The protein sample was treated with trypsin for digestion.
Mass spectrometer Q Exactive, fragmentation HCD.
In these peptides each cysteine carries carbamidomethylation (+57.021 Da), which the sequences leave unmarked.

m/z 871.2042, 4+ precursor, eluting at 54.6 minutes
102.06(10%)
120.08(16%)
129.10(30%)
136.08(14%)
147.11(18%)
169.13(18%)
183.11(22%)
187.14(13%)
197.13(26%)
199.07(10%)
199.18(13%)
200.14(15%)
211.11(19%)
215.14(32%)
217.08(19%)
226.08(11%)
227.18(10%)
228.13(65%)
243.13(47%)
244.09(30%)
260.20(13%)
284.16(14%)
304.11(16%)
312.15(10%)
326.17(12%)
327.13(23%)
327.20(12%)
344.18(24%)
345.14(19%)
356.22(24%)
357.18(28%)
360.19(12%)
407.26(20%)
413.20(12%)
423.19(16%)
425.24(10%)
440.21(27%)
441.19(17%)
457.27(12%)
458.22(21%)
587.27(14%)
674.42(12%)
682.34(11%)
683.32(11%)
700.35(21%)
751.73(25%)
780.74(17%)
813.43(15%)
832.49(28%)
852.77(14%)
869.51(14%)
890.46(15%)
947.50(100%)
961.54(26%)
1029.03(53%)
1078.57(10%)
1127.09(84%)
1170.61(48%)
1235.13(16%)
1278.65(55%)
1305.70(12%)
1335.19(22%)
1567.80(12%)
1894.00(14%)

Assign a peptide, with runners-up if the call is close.
INETLELLSESPVYPTKFDSEKEGTGPIFIK
Posterior probability: 0.99
Alternatives: none

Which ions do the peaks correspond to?
102.06 -> immonium E, 120.08 -> immonium F, 129.10 -> y1-H2O, 136.08 -> immonium Y, 147.11 -> y1, 169.13 -> internal PV-CO, 187.14 -> internal TL-CO, 197.13 -> internal PV, 199.07 -> internal SE-H2O, 199.18 -> internal LL-CO, 200.14 -> a2, 211.11 -> b2-NH3, 215.14 -> internal TL, 217.08 -> internal SE, 226.08 -> internal NE-H2O, 227.18 -> internal LL, 228.13 -> b2, 243.13 -> internal LE, 244.09 -> internal NE, 260.20 -> y2, 284.16 -> internal SPV, 304.11 -> internal SES, 326.17 -> internal ETL-H2O, 327.13 -> internal NET-H2O, 327.20 -> internal PTK, 344.18 -> internal ETL, 345.14 -> internal NET, 356.22 -> internal LEL, 357.18 -> b3, 360.19 -> internal PVY, 407.26 -> y3, 413.20 -> internal ESPV, 440.21 -> b4-H2O, 441.19 -> b4-NH3, 457.27 -> internal TLEL, 458.22 -> b4, 674.42 -> y6, 682.34 -> b6-H2O, 683.32 -> b6-NH3, 700.35 -> b6, 751.73 -> y20(3+), 780.74 -> y21(3+), 813.43 -> b7, 832.49 -> y8, 852.77 -> y23(3+), 890.46 -> y24(3+), 947.50 -> y17(2+), 961.54 -> y9, 1029.03 -> y18(2+), 1078.57 -> y19(2+), 1127.09 -> y20(2+), 1170.61 -> y21(2+), 1235.13 -> y22(2+), 1278.65 -> y23(2+), 1305.70 -> y12, 1335.19 -> y24(2+), 1567.80 -> y14, 1894.00 -> y17

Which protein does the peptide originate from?
Titin (TTN, Q8WZ42), residues 3477 to 3507.

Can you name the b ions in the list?
b2, b3, b4, b6 and b7.